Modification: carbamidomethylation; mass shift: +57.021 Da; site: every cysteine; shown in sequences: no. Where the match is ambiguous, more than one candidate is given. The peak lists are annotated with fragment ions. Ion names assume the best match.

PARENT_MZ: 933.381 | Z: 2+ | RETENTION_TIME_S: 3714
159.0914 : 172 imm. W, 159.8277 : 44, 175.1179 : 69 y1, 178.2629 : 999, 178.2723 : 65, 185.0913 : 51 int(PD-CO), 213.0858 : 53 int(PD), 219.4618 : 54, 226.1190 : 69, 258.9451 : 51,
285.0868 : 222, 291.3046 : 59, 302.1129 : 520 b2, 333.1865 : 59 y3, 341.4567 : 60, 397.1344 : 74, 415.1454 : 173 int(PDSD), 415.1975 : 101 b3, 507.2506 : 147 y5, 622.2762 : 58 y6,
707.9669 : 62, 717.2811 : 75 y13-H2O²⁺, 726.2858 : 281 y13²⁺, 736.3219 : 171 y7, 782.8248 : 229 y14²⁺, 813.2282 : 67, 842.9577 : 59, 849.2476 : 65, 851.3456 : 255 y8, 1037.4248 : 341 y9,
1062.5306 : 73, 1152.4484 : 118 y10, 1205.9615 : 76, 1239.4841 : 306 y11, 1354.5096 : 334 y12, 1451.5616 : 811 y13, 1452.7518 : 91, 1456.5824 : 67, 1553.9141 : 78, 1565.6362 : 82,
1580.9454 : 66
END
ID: WDLPDSDWDNDSSSAR - near certain
PTMs: none; Formula: C78H108N22O32; Theoretical neutral mass: 1864.7500 Da; Matched intensity: 64%; Source protein: Spectrin beta chain (SPTBN2, A0A096MRI4); Residues: 26-41; Stretches of unproven order: W1-D2, S14-A15

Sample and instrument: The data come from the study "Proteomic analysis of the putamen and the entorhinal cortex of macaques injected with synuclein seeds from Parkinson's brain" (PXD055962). Putamen and entorhinal cortex patches lysed in RIPA; 5 µg protein short SDS-PAGE, in-gel trypsin digestion, peptide extraction; label-free LC-MS/MS on Orbitrap Fusion Lumos. Recorded for this sample: organism: Papio (baboon). The proteins had been digested by trypsin. Measured on Orbitrap Fusion Lumos (HCD).